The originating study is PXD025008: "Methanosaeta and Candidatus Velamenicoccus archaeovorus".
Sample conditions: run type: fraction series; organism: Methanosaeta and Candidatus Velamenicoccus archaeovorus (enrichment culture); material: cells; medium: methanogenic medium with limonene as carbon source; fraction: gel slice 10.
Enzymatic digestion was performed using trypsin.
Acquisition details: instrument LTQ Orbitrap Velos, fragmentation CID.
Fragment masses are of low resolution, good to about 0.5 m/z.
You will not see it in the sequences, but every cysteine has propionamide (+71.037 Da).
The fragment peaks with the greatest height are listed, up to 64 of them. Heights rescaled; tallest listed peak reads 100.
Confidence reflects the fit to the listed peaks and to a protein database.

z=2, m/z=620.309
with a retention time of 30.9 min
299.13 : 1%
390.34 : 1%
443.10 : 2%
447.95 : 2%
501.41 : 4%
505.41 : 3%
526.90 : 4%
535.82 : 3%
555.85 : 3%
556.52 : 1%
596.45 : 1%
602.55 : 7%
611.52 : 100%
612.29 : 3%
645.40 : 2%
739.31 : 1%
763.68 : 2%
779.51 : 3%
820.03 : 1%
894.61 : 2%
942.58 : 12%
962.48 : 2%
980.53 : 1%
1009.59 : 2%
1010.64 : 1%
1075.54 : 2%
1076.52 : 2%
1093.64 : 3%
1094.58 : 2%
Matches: {"ETDDYDKIIK": "very strong, 99%"}
Matched intensity: 70% | Measured neutral mass: 1238.603 Da
Peak identities: 501.41 = y4 | 505.41 = y8(2+) | 555.85 = y9(2+) | 611.52 = parent-H2O(2+) | 739.31 = b6 | 779.51 = y6 | 962.48 = b8-H2O | 980.53 = b8 | 1075.54 = b9-H2O